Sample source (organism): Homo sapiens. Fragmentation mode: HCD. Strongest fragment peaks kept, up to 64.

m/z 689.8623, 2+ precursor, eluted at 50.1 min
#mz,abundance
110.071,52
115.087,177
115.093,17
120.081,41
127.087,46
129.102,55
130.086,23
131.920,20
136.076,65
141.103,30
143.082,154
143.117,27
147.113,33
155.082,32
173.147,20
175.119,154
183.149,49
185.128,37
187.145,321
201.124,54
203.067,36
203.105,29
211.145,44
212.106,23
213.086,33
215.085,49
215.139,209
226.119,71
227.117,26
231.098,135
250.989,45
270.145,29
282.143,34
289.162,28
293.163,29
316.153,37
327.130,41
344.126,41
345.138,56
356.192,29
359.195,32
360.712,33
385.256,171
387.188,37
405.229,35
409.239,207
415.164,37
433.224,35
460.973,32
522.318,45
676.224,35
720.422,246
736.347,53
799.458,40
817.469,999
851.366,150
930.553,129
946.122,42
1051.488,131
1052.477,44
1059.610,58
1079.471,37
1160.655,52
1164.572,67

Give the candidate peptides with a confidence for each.
AM(ox)TELPPTHPIR (very strong, 99%)

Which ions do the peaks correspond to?
110.071 is Imm-H, 155.082 is b(2)-CH4SO, 175.119 is y(1), 183.149 is int LP-CO, 203.105 is int TE-CO, 211.145 is int LP, 213.086 is int TE-H2O, 231.098 is int TE, 360.712 is y(6) 2+, 385.256 is y(3), 409.239 is y(7) 2+, 433.224 is int PPTH, 522.318 is y(4), 720.422 is y(6), 799.458 is y(7)-H2O, 817.469 is y(7), 930.553 is y(8), 1059.610 is y(9), 1160.655 is y(10)

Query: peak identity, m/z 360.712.
The peak at m/z 360.712 is assigned to y(6) 2+, which represents the last 6 residues (PTHPIR), charge 2+.